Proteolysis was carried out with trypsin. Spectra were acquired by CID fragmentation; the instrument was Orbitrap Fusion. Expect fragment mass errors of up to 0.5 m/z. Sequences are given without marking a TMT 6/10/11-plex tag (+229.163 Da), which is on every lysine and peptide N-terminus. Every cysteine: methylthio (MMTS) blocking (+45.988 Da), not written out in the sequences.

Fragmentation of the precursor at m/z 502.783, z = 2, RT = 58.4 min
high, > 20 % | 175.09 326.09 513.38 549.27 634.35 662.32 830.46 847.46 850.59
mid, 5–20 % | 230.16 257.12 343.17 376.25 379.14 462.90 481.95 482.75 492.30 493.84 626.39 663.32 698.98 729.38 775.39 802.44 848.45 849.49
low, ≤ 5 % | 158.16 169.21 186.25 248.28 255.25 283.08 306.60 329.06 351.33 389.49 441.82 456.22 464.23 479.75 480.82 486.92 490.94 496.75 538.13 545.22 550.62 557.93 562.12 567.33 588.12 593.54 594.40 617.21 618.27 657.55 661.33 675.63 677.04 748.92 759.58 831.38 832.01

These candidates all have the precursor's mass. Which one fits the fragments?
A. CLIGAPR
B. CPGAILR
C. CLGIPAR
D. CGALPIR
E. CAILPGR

Candidate C. Count of matched b and y ions: 9 for A, 4 for B, 12 for C, 4 for D and 6 for E.

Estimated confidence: probable
Fragment assignments:
ion	m/z
y1-NH3	158.16
y1	175.09
y5²⁺	257.12
y3-NH3	326.09
y3	343.17
b1	379.14
y4	456.22
a2	464.23
b2	492.30
precursor-H2O²⁺	493.84
y5	513.38
b3	549.27
y6	626.39
a4	634.35
b4	662.32
b4 M+1	663.32
a6	802.44
b6	830.46
b6 M+1	831.38